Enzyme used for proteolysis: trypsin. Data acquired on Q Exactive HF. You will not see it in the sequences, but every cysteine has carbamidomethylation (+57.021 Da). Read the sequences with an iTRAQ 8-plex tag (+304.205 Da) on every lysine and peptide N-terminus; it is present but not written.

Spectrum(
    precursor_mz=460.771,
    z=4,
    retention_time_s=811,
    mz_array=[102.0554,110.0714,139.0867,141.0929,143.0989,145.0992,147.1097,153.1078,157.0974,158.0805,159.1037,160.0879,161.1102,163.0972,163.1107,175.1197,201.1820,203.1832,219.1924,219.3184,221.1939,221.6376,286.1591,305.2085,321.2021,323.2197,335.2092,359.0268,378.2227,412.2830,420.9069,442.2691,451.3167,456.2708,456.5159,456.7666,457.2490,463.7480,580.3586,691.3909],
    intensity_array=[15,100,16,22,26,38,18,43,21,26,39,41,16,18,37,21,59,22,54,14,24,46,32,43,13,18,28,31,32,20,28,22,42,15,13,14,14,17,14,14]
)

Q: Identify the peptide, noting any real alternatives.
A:
  HEKEQEK: 99%

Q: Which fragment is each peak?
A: y1 at 451.3167, y2 at 580.3586, b1 at 442.2691, b1 2+ at 221.6376, b2 2+ at 286.1591, b3 3+ at 335.2092, b4 3+ at 378.2227, b5 3+ at 420.9069, y3-NH3 at 691.3909, precursor-H2O 4+ at 456.2708, precursor-NH3 4+ at 456.5159, immonium E at 102.0554, immonium H at 110.0714, tag ion at 305.2085, precursor-NH3 4+ M+1 at 456.7666